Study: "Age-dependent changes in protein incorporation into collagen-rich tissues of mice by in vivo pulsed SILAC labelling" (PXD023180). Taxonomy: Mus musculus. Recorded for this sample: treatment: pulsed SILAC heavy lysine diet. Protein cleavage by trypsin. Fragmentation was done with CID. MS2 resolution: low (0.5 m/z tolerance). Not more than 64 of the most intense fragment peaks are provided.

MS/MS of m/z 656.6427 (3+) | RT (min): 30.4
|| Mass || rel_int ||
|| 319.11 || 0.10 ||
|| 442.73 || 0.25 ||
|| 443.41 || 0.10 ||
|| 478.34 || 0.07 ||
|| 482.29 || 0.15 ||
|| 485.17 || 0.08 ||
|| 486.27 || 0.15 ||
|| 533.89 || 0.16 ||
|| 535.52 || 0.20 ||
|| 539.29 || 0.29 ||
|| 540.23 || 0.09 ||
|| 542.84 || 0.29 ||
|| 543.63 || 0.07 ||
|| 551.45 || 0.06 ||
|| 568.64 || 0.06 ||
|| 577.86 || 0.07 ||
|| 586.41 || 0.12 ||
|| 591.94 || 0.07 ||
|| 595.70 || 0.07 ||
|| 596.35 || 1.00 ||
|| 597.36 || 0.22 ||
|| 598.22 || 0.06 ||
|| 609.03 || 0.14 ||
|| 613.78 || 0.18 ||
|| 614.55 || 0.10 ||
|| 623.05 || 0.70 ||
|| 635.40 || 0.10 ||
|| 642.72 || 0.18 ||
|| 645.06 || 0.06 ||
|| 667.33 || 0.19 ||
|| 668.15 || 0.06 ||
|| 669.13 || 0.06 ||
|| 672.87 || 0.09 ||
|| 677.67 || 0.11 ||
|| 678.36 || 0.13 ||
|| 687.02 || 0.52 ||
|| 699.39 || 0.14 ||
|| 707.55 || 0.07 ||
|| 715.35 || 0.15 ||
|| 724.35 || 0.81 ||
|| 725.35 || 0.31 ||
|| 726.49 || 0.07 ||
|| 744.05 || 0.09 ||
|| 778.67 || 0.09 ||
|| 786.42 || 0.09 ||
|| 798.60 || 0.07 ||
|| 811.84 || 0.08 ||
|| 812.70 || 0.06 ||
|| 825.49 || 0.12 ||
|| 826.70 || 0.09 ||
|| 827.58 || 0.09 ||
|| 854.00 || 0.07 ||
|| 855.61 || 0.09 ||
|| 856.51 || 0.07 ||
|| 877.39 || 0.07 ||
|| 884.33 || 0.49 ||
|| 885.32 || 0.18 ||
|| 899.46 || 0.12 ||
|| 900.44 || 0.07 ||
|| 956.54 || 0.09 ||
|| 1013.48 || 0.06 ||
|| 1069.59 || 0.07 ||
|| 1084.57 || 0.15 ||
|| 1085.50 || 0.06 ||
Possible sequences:
  SGGGGGGRISLGGAC(+57.02)GAGGYGSR	very high, 99%
Calculated mass: 1966.9028 Da
Error: +1.8 ppm
Matched intensity: 78%
Cleavages seen: 16 of 22
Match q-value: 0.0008
Precursor neutral mass: 1966.906 Da
Residues whose order the peaks leave open: S1-G4, G7-R8, S22-R23
Explained peaks:
m/z 596.35: y6
m/z 724.35: y8
m/z 623.05: b15^2+
m/z 687.02: b17^2+
m/z 884.33: y9
m/z 725.35: y8 iso1
m/z 539.29: y5
m/z 542.84: b14^2+
m/z 442.73: y9^2+
m/z 597.36: y6 iso1
m/z 535.52: y12^2+
m/z 667.33: y7
m/z 613.78: b15-H2O^2+
m/z 885.32: y9 iso1
m/z 533.89: b14-H2O^2+
m/z 1084.57: b14
m/z 482.29: y4
m/z 715.35: b18^2+
m/z 699.39: b9
m/z 586.41: b8
m/z 825.49: b20^2+
m/z 899.46: b11
m/z 319.11: y3
m/z 635.40: y14^2+
m/z 956.54: b12
m/z 786.42: b10
m/z 855.61: y19^2+
m/z 540.23: y5 iso1
m/z 744.05: b19^2+
m/z 591.94: y13^2+
m/z 854.00: b21^2+
m/z 1069.59: y12
m/z 900.44: b11 iso1
m/z 478.34: y10^2+
m/z 798.60: y17^2+
m/z 668.15: y7 iso1
m/z 1085.50: b14 iso1
m/z 1013.48: b13